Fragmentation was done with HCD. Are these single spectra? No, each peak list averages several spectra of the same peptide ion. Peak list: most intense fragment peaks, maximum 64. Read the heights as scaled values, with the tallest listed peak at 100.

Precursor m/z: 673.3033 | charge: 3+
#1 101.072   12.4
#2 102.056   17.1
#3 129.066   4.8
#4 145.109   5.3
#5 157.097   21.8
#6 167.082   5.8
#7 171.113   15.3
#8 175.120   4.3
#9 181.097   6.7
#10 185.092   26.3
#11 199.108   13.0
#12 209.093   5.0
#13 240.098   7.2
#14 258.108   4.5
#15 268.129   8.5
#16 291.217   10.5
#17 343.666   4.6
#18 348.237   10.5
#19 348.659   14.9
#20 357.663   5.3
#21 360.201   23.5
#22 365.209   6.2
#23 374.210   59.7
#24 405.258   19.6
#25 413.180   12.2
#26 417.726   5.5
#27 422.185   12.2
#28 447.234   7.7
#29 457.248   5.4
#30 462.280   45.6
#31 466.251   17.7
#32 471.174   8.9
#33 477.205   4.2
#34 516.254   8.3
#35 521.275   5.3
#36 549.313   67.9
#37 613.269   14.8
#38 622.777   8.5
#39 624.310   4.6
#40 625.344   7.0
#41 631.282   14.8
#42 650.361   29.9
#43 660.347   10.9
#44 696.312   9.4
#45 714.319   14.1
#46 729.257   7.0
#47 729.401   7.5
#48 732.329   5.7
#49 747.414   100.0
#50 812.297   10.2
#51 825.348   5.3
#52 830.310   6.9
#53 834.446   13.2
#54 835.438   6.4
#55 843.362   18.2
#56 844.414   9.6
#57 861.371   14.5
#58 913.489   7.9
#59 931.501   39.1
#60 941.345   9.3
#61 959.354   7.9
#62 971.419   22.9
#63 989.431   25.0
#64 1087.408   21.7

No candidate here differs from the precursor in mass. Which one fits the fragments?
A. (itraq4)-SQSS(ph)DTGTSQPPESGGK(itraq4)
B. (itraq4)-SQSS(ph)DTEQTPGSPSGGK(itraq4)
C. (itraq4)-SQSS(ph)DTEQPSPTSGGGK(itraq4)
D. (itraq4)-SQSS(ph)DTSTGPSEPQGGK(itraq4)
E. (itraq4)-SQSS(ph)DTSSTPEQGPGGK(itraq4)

It is C, (itraq4)-SQSS(ph)DTEQPSPTSGGGK(itraq4).

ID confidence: 0.90
Other contenders: (itraq4)-SQS(ph)SDTEQPSPTSGGGK(itraq4) (confidence 0.10)
What each peak is (best match): y_1 291.217 | y_2 348.237 | y_3 405.258 | y_4 462.280 | y_5 549.313 | y_6 650.361 | y_7 747.414 | y_7++ 374.210 | y_8 834.446 | y_8++ 417.726 | y_9 931.501 | y_9++ 466.251 | b_2 360.201 | b_3 447.234 | b_5 729.257 | b_6 830.310 | b_7 959.354 | b_8 1087.408 | y_7-H2O 729.401 | y_7-H2O++ 365.209 | y_9-H2O 913.489 | y_9-H2O++ 457.248 | y_10-H2O++ 521.275 | b_4-H3PO4 516.254 | b_5-H3PO4 631.282 | b_6-H3PO4 732.329 | b_6-H2O 812.297 | b_7-H3PO4 861.371 | b_7-H2O 941.345 | b_8-H3PO4 989.431 | internal-PS-CO 157.097 | internal-PS-H2O 167.082 | internal-PT-CO 171.113 | internal-PT-H2O 181.097 | internal-PS 185.092 | internal-PT 199.108 | internal-EQ-H2O 240.098 | internal-EQ 258.108 | imm. Q 101.072 | imm. E 102.056 | intact tag 145.109 | y_8 isotope 835.438